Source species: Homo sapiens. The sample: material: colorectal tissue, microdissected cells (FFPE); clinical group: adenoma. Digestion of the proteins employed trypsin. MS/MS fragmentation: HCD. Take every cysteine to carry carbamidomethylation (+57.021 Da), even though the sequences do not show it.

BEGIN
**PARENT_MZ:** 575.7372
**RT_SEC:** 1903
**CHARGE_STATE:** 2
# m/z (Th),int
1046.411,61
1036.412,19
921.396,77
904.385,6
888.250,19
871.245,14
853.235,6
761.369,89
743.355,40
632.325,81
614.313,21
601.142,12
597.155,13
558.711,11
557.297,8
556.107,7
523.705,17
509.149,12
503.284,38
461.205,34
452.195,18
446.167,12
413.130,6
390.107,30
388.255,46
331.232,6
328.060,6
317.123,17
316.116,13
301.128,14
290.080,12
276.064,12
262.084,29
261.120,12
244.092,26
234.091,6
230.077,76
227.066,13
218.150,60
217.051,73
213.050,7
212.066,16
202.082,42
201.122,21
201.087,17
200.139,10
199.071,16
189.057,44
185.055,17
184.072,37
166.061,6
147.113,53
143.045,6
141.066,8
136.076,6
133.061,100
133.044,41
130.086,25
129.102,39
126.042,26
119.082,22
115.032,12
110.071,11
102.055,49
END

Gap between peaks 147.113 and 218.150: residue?
The gap amounts to 71.037; the matching residue is alanine (A) at residue mass 71.037.

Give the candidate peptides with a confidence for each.
1) NDCEEN(+0.98)GLAK, probability 0.99

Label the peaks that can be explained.
147.113 -> y1 | 218.150 -> y2 | 331.232 -> y3 | 388.255 -> y4 | 503.284 -> y5 | 632.325 -> y6 | 761.369 -> y7 | 921.396 -> y8 | 461.205 -> y8^2+ | 1036.412 -> y9 | 230.077 -> b2 | 390.107 -> b3 | 129.102 -> y1-H2O | 130.086 -> y1-NH3 | 200.139 -> y2-H2O | 201.122 -> y2-NH3 | 614.313 -> y6-H2O | 743.355 -> y7-H2O | 452.195 -> y8-H2O^2+ | 212.066 -> b2-H2O | 213.050 -> b2-NH3 | 202.082 -> a2 | 262.084 -> int(CE-CO) | 276.064 -> int(DC) | 290.080 -> int(CE) | 102.055 -> immonium E | 133.044 -> immonium C(cam)

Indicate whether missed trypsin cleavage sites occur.
None.

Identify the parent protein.
17S U2 SnRNP complex component HTATSF1 (HTATSF1, O43719), residues 510 to 519.

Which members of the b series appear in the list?
b2 and b3.

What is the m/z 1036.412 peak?
Ion y9 is the peak at m/z 1036.412: the last 9 residues (DCEENGLAK), charge 1+.